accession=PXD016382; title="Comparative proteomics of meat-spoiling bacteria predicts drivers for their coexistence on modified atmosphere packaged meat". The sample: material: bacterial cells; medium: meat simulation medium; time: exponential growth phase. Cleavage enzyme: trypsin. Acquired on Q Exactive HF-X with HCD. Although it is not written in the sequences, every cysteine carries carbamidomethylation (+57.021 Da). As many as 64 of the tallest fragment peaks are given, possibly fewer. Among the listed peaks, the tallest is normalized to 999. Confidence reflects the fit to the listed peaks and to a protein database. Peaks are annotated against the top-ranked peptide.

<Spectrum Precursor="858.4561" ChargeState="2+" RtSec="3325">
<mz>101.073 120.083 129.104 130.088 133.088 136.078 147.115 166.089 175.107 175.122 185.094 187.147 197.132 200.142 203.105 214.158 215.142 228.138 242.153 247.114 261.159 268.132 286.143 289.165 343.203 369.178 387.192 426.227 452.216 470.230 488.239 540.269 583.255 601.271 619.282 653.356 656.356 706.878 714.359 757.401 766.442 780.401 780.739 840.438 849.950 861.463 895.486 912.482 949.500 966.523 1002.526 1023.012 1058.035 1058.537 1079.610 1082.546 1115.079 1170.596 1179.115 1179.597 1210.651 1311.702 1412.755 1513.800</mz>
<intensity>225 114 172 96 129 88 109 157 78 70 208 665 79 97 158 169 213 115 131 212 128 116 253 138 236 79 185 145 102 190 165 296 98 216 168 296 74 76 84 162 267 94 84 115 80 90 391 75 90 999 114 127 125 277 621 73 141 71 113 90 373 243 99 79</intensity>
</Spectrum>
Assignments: y1 = 175.122, y2 = 289.165, y3 = 426.227, y4 = 540.269, y5 = 653.356, y6 = 766.442, y7 = 895.486, y8 = 966.523, y9 = 1079.610, y10 = 1210.651, y11 = 1311.702, y11²⁺ = 656.356, y12 = 1412.755, y12²⁺ = 706.878, y13 = 1513.800, y13²⁺ = 757.401, b2 = 203.105, y8-NH3 = 949.500, b2-H2O = 185.094, b3-H2O = 286.143, b4-H2O = 387.192, b5-H2O = 488.239, b6-H2O = 619.282, internal LN-CO = 200.142, internal LN = 228.138
Best hit: TTTTTMIAEILNHNR
Reliability: 0.99
Molecular formula: C71H122N22O25S; Mass error: +17.7 ppm; Intensity explained: 51%; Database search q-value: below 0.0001; Organism: Carnobacterium divergens; Observed mass: 1714.898 Da; Order not fixed by the main ion series: none